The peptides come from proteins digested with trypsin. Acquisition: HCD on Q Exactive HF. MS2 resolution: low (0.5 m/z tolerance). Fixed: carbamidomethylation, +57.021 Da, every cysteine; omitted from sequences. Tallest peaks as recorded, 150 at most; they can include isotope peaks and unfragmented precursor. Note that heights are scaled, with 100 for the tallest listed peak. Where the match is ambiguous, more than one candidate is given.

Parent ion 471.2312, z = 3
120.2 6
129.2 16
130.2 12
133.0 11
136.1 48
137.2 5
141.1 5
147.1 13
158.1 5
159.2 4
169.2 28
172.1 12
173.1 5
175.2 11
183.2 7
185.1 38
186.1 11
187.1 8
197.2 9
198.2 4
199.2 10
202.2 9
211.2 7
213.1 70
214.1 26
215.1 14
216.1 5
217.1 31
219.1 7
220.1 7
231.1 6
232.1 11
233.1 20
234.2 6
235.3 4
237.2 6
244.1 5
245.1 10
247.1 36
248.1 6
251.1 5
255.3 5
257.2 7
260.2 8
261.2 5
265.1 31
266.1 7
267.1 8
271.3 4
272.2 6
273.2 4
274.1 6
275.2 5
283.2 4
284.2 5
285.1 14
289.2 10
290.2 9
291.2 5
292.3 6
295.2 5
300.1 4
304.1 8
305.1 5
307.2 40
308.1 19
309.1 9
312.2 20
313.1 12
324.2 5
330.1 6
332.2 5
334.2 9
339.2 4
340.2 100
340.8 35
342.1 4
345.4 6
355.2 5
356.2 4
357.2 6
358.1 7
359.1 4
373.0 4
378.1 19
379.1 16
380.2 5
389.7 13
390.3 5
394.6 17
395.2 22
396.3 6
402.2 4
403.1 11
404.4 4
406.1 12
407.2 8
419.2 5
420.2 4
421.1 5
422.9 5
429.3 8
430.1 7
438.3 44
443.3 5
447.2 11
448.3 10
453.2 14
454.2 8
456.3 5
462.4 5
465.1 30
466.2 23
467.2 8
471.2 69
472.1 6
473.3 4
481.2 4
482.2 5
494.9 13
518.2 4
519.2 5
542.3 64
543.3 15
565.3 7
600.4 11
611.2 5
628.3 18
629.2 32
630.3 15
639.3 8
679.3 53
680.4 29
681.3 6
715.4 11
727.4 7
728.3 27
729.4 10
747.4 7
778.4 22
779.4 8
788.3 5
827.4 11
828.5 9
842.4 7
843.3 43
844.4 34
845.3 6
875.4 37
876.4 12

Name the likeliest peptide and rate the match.
EYMLPVHFYGR - confident, 99%

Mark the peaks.
136.1 [Y immonium], 175.2 [y1], 232.1 [y2], 265.1 [a2], 340.2 [y5(2+)], 378.1 [y3-17], 389.7 [y6(2+)], 395.2 [y3], 396.3 [y3 iso1], 406.1 [b3-18], 438.3 [y7(2+)], 494.9 [y8(2+)], 542.3 [y4], 543.3 [y4 iso1], 679.3 [y5], 680.4 [y5 iso1], 715.4 [b6-18], 778.4 [y6], 779.4 [y6 iso1], 875.4 [y7], 876.4 [y7 iso1]

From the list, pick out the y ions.
y1, y2, y3, y4, y5, y6, y7 and y8.

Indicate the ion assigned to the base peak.
m/z 340.2 corresponds to y5(2+), i.e. the last 5 residues (HFYGR), charge 2+.

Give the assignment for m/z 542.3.
m/z 542.3 represents y4, namely the last 4 residues (FYGR), charge 1+.